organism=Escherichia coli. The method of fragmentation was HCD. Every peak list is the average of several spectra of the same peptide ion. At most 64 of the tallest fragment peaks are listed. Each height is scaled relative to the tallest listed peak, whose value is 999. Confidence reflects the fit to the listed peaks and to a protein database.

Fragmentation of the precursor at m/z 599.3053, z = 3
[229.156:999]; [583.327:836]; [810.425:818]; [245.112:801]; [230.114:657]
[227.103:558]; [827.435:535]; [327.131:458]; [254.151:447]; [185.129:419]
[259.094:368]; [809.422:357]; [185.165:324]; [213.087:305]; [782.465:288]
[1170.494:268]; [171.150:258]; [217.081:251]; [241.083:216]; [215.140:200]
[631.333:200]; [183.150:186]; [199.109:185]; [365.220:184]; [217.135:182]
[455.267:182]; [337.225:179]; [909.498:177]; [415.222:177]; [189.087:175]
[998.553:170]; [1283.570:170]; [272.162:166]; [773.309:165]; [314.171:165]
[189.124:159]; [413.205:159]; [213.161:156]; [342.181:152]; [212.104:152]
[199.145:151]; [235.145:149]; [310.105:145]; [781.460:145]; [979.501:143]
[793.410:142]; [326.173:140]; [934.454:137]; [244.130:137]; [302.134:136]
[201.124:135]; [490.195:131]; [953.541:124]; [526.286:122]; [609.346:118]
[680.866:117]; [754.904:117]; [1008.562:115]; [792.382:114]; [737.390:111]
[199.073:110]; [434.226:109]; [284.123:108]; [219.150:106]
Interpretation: IVENFDVWDFRLDK
Reliability: possible, 60%
Annotation: 185.165 -> a2 | 213.161 -> b2 | 244.130 -> y2-H2O | 245.112 -> y2-NH3 | 792.382 -> y12^2 | 793.410 -> y6 | 979.501 -> y7